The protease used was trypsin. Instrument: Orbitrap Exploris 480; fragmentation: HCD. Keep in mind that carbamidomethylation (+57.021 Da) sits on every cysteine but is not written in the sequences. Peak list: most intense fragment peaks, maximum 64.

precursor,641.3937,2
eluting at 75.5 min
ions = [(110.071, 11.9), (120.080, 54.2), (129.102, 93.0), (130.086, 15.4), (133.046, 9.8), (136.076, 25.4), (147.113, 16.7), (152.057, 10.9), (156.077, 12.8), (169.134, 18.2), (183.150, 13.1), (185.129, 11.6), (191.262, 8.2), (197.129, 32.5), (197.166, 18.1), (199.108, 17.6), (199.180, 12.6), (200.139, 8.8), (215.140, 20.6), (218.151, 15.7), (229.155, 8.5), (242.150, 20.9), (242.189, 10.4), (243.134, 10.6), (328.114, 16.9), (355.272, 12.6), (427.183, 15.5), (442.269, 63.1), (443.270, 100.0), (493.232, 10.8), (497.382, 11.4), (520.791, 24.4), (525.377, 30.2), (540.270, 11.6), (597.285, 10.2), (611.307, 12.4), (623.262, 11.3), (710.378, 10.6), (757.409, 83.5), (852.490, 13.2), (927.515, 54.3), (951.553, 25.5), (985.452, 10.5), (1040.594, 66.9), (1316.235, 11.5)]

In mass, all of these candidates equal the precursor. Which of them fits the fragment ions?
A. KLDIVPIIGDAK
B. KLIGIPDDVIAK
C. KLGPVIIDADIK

(B)
Per candidate, the matched b and y ions number 4 for A, 10 for B and 3 for C.

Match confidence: very strong, 99%
Annotated peaks: y1 147.11 | y2 218.15 | y7 757.41 | y9 927.52 | y10 1040.59 | b2 242.19 | b3 355.27 | b5 525.38 | b8 852.49 | b9 951.55 | y1-H2O 129.10 | y1-NH3 130.09 | y2-H2O 200.14 | a5 497.38 | int PDD 328.11 | int PDDV 427.18 | int PDDVI 540.27 | int PDDVIA 611.31